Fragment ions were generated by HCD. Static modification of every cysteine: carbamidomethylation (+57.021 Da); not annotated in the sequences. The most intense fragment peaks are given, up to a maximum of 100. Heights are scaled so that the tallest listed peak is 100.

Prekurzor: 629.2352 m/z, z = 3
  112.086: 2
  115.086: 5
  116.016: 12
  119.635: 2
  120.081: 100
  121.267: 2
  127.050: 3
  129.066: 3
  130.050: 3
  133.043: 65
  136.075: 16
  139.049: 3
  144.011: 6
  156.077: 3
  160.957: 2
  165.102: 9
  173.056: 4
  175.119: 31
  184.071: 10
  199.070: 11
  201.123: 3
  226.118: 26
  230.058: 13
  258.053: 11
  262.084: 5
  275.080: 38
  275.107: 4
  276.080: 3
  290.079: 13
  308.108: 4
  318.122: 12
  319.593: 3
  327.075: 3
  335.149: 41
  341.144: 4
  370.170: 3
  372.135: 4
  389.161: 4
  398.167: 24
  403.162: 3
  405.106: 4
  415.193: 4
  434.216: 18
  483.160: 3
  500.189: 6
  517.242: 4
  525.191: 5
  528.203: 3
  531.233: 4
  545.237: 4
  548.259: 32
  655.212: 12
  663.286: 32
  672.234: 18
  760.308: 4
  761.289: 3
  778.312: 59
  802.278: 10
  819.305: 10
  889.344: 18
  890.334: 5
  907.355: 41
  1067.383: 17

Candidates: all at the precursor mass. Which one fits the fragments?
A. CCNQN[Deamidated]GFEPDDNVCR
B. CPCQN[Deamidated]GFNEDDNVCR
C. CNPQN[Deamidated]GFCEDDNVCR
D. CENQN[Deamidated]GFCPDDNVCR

Select C (CNPQN[Deamidated]GFCEDDNVCR). The b and y ion matches total 6 for A, 7 for B, 13 for C and 7 for D.

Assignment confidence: 95%
Assignments: 175.119: y1 | 335.149: y2 | 434.216: y3 | 548.259: y4 | 663.286: y5 | 778.312: y6 | 907.355: y7 | 1067.383: y8 | 275.080: b2 | 372.135: b3 | 500.189: b4 | 672.234: b6 | 819.305: b7 | 318.122: y2-NH3 | 531.233: y4-NH3 | 760.308: y6-H2O | 761.289: y6-NH3 | 889.344: y7-H2O | 890.334: y7-NH3 | 525.191: y8-H2O^2 | 258.053: b2-NH3 | 483.160: b4-NH3 | 655.212: b6-NH3 | 802.278: b7-NH3 | 133.043: a1 | 173.056: internal N[Deamidated]G | 226.118: internal PQ | 262.084: internal CE-CO | 290.079: internal CE | 308.108: internal FC | 341.144: internal PQN[Deamidated] | 398.167: internal PQN[Deamidated]G | 405.106: internal CED | 545.237: internal PQN[Deamidated]GF | 112.086: imm(R-NH3) | 120.081: imm(F)